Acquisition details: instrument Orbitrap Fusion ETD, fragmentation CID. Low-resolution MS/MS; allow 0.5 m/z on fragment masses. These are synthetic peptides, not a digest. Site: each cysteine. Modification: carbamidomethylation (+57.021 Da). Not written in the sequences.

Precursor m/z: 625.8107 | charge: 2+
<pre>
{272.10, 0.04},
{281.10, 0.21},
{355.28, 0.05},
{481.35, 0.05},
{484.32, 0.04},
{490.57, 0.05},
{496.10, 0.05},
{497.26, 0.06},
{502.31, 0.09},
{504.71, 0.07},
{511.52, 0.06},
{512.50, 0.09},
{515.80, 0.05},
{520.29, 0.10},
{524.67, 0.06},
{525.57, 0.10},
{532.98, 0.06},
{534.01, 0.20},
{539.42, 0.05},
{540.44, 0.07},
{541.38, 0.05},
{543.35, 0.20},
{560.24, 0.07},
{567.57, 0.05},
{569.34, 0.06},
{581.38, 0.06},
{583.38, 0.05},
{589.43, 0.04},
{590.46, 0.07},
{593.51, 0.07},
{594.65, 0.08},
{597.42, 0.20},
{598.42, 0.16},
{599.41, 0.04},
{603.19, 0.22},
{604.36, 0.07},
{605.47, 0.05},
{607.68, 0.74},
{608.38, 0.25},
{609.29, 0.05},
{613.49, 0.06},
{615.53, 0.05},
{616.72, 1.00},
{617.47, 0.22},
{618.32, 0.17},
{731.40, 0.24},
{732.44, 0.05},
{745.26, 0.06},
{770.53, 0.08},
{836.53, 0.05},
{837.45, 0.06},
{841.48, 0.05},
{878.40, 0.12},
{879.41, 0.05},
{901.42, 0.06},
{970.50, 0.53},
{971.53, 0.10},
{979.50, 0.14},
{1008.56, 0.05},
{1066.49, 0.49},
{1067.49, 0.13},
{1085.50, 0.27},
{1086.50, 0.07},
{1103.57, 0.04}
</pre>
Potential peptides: {"ALSTFIHAEDF": 0.99}
Molecular formula: C58H83N13O18 | Matched intensity: 49% | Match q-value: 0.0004 | Observed mass: 1249.607 Da | Residues the ladder does not order: A1-L2, I6-H7
Fragment assignments: [(281.10, "y2"), (731.40, "y6"), (878.40, "y7"), (979.50, "y8"), (1066.49, "y9"), (534.01, "y9++"), (272.10, "b3"), (520.29, "b5"), (770.53, "b7"), (841.48, "b8"), (970.50, "b9"), (1085.50, "b10"), (543.35, "b10++"), (355.28, "b4-H2O"), (502.31, "b5-H2O"), (616.72, "p-H2O++"), (732.44, "y6 M+1"), (879.41, "y7 M+1"), (971.53, "b9 M+1"), (1086.50, "b10 M+1")]